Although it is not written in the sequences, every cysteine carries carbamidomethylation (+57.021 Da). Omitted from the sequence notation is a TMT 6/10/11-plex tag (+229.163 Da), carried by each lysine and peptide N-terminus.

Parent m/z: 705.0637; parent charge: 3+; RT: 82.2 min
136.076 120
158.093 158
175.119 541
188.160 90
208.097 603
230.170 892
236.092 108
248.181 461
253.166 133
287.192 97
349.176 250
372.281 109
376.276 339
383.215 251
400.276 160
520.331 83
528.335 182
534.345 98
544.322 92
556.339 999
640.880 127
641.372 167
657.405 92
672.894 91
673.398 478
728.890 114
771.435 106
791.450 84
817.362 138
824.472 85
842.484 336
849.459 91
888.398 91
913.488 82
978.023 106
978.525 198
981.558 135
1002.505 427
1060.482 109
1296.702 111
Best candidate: GLQNSASDLRGQLQQLR - confident, 99%
Chemical formula: C85[13C]4H154N29[15N]O29 | Error: +4.3 ppm | Taxon: Mus musculus | Order not fixed by the main ion series: N4-D8, L9-R10, G11-Q12
Assigned peaks: 158.093 -> y1-NH3, 175.119 -> y1, 230.170 -> whole tag, 287.192 -> b1, 372.281 -> a2, 400.276 -> b2, 528.335 -> b3, 544.322 -> y4, 556.339 -> y9++, 657.405 -> y5, 728.890 -> b12++, 842.484 -> y7, 849.459 -> b14++, 913.488 -> b15++, 981.558 -> y8-NH3, 1002.505 -> b8, 1296.702 -> y11-NH3

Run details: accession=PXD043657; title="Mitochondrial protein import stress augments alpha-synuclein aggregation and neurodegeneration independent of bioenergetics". Derived from Mus musculus. Protease: trypsin. Instrument = Orbitrap Fusion Lumos.